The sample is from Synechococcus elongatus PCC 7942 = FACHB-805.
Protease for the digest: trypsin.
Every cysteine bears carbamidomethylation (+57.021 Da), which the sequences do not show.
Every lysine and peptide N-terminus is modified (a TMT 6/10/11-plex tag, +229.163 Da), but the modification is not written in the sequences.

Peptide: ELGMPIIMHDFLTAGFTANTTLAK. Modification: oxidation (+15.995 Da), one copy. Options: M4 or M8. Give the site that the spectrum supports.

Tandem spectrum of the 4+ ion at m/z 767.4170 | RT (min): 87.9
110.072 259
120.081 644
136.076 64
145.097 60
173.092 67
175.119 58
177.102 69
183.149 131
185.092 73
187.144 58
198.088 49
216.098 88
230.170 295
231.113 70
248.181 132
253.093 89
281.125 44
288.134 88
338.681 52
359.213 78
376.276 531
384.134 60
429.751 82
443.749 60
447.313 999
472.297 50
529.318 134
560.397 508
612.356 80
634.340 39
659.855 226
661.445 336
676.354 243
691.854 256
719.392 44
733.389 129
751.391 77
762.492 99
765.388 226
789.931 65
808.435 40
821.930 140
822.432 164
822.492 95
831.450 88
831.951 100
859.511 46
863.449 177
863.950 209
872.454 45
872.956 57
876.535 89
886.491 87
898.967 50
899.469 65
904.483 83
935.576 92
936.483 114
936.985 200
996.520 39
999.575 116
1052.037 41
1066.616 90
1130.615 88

The residue carrying it is M4: ELGM(ox)PIIMHDFLTAGFTANTTLAK. What is seen for b4 at 676.354, b6 at 886.491 and b7 at 999.575 fits M4 and does not fit M8.

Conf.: 99%
Fragment annotation: 110.072 is imm. H, 120.081 is imm. F, 145.097 is int TA-CO, 173.092 is int TA, 198.088 is int NT-H2O, 216.098 is int NT, 230.170 is intact tag, 253.093 is int HD, 359.213 is b1, 376.276 is y1, 384.134 is int MHD, 447.313 is y2, 472.297 is b2, 529.318 is b3, 560.397 is y3, 612.356 is b4-CH4SO, 634.340 is b9 2+, 661.445 is y4, 676.354 is b4, 691.854 is b10 2+, 762.492 is y5, 765.388 is b11 2+, 821.930 is b12 2+, 822.432 is b12 2+ 13C, 822.492 is b6-CH4SO, 859.511 is y6-NH3, 863.449 is b13-H2O 2+, 863.950 is b13-H2O 2+ 13C, 872.454 is b13 2+, 872.956 is b13 2+ 13C, 876.535 is y6, 886.491 is b6, 898.967 is b14-H2O 2+, 899.469 is b14-H2O 2+ 13C, 935.576 is b7-CH4SO, 936.483 is b15 2+, 936.985 is b15 2+ 13C, 999.575 is b7, 1066.616 is b8-CH4SO, 1130.615 is b8